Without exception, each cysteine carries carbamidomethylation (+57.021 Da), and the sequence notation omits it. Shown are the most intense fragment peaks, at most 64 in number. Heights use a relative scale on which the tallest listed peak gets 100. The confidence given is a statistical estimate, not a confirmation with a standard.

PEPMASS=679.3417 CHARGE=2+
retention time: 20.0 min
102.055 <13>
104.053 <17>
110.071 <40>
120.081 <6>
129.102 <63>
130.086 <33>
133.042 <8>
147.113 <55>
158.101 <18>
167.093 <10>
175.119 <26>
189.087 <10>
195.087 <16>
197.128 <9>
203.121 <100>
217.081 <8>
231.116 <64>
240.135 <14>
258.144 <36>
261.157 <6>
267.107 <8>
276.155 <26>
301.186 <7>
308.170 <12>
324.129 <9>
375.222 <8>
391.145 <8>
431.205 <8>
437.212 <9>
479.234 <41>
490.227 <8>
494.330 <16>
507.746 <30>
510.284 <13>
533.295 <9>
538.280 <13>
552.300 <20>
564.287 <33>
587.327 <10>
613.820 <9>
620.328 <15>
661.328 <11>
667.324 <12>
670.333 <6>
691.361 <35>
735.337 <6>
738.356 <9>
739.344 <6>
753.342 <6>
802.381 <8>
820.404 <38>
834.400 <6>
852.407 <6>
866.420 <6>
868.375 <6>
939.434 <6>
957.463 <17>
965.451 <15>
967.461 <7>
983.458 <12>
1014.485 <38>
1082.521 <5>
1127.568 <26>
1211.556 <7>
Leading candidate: MVLGHEASGTVEK [0.99]
Modified residues: none
Chemical formula: C57H96N16O20S
Precursor error: -1.4 ppm
Share of listed intensity explained: 78%
Backbone bonds with an ion: 11 of 12
Species: Homo sapiens
Observed mass: 1356.669 Da
Fragment matches: 203.121 [a2], 231.116 [b2], 129.102 [y1-H2O], 147.113 [y1], 479.234 [y9^2], 110.071 [Imm-H], 1014.485 [y10], 820.404 [y8], 258.144 [y2-H2O], 691.361 [y7], 564.287 [y11^2], 130.086 [y1-NH3], 507.746 [y10^2], 1127.568 [y11], 276.155 [y2], 957.463 [y9], 104.053 [Imm-M], 195.087 [internal GH], 620.328 [y6], 965.451 [b10-H2O], 510.284 [a5], 538.280 [b5], 102.055 [Imm-E], 667.324 [b6], 983.458 [b10], 308.170 [internal LGH], 167.093 [internal GH-CO], 437.212 [internal LGHE], 324.129 [internal GHE], 533.295 [y5], 613.820 [y12^2], 738.356 [b7], 267.107 [internal HE], 375.222 [y3], 1211.556 [b12], 670.333 [precursor-H2O^2], 1082.521 [b11]

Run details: The origin of the sample is Homo sapiens. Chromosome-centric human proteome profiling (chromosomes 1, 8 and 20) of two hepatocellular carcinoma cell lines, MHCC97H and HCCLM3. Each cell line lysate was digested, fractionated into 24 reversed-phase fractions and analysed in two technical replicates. The sample: run type: fraction series; strain: MHCC97H; material: cells; health: hepatocellular carcinoma; method: Q Exactive, data-dependent LC-MS/MS. Peptide fragmentation: HCD.